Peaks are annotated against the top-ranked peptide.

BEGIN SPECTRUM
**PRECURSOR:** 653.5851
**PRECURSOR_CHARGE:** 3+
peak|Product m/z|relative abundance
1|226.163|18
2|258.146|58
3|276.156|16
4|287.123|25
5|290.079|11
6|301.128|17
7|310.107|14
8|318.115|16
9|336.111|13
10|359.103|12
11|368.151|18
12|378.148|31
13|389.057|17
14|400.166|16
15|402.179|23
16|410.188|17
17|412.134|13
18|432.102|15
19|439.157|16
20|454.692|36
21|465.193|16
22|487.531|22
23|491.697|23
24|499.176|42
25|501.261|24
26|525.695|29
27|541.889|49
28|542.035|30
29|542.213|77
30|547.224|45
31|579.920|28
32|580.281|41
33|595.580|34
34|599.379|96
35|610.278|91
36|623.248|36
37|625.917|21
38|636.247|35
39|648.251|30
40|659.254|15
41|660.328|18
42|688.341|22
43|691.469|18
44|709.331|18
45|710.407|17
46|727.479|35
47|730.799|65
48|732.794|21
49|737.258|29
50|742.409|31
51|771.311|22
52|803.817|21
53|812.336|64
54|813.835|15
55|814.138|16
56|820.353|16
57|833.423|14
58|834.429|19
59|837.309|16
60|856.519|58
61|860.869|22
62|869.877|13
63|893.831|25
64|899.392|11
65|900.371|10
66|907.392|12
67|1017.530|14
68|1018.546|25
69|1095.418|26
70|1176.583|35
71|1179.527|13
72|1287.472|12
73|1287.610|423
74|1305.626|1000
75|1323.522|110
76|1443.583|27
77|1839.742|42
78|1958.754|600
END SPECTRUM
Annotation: 610.278: y4, 907.392: y6 +HC(+57.02), 547.224: y8^2 +GE, 1323.522: y10 +TE, 730.799: y11^2 +H, 812.336: y12^2 +Y, 541.889: y12^3, 336.111: b2 +C(+119.00)L, 499.176: b3 +Y, 465.193: y3-17, 1443.583: y11-17, 803.817: y12-17^2, 1958.754: prec
Peptide call: C(+119.00)LYHTEGEHC(+57.02)QFC(+57.02)R
Certainty: possible
Observed mass: 1957.733 Da

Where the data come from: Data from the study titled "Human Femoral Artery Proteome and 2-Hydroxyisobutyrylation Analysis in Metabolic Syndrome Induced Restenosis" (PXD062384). The sample was sourced from Homo sapiens. The protease here was trypsin. Instrument of acquisition: timsTOF Pro. These are deconvoluted peaks, so an ion of higher charge, the precursor included, can appear at its 1+ m/z.